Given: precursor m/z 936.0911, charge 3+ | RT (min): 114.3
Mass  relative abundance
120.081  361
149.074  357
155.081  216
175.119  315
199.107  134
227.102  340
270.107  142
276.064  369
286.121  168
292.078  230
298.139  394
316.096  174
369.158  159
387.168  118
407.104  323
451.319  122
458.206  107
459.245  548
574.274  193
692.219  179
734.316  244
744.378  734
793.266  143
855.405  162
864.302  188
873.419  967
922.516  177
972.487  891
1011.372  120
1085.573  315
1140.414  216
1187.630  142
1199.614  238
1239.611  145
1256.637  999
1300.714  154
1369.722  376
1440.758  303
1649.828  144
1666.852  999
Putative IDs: {"MC(+57.02)DPGMTAFEPEALGNLVEGLDFHR": 0.99}
Modified residues: carbamidomethylation on C2
Molecular formula: C121H184N32O39S3
Monoisotopic mass: 2805.2561 Da
Intensity explained: 88%
Bonds covered: 18 of 24
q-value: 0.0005
Protein match: Calcium/calmodulin-dependent protein kinase type II subunit alpha (Camk2a, P11275)
Protein positions: 372-396
Observed mass: 2805.251 Da
Residues whose order the peaks leave open: M1-C2, P4-M6, P11-E12, G20-L21, F23-H24
Peaks accounted for: 120.081: imm. F; 155.081: PG internal; 175.119: y1; 199.107: EP-CO internal; 227.102: EP internal; 270.107: DPG internal; 276.064: C(+57.02)D internal; 286.121: PGM internal; 292.078: b2; 298.139: PEA internal; 387.168: PGMT internal; 407.104: b3; 458.206: PGMTA internal; 459.245: y3; 574.274: y4; 692.219: b6; 744.378: y6; 793.266: b7; 855.405: y7-H2O; 864.302: b8; 873.419: y7; 972.487: y8; 1011.372: b9; 1085.573: y9; 1140.414: b10; 1199.614: y10; 1239.611: y11-NH3; 1256.637: y11; 1369.722: y12; 1440.758: y13; 1649.828: y15-NH3; 1666.852: y15

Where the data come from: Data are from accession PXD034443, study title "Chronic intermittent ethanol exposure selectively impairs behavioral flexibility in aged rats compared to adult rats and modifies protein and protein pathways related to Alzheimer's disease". The sample originates from Rattus norvegicus. Sample conditions: material: hippocampus; time: aged (70 weeks old at start); extract: phosphopeptide enrichment; tmt mix: ethanol gavage and water gavage rats; fraction: 4. Protease: trypsin. Acquisition was done on Q Exactive HF.